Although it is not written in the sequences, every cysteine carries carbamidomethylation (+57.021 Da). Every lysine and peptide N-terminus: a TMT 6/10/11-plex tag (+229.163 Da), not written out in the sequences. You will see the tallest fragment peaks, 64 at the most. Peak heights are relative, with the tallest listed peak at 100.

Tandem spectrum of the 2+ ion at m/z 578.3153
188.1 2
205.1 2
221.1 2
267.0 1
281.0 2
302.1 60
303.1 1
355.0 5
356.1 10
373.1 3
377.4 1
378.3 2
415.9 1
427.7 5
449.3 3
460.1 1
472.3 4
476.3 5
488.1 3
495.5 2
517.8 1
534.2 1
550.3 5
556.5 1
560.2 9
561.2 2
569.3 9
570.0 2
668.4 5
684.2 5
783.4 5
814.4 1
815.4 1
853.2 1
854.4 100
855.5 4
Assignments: 205.1 y1 +W, 302.1 y2 +P, 373.1 y3 +A, 488.1 y4 +D, 684.2 y6 +PV, 472.3 b2 +EI, 668.4 b4 +PV, 783.4 b5 +D, 854.4 b6 +A, 356.1 y3-NH3, 855.5 b6 isotope
Rank 1: EIPVDAPW
Estimated confidence: 0.99
Modified residues: only the fixed ones; Formula: C52[13C]4H83N10[15N]O15; Mass error: -1.2 ppm; Bonds covered: 5 of 7; Measured neutral mass: 1154.616 Da; Order not fixed by the main ion series: E1-I2, P3-V4

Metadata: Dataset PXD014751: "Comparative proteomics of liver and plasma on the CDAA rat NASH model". The sample was taken from Rattus norvegicus. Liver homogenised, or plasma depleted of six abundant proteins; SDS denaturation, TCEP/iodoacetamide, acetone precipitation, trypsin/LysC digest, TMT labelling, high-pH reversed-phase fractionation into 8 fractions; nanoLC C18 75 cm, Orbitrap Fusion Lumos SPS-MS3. Protease for the digest: trypsin. The spectra come from Orbitrap Fusion Lumos, and fragmentation was by CID. Fragment masses are of low resolution, good to about 0.5 m/z.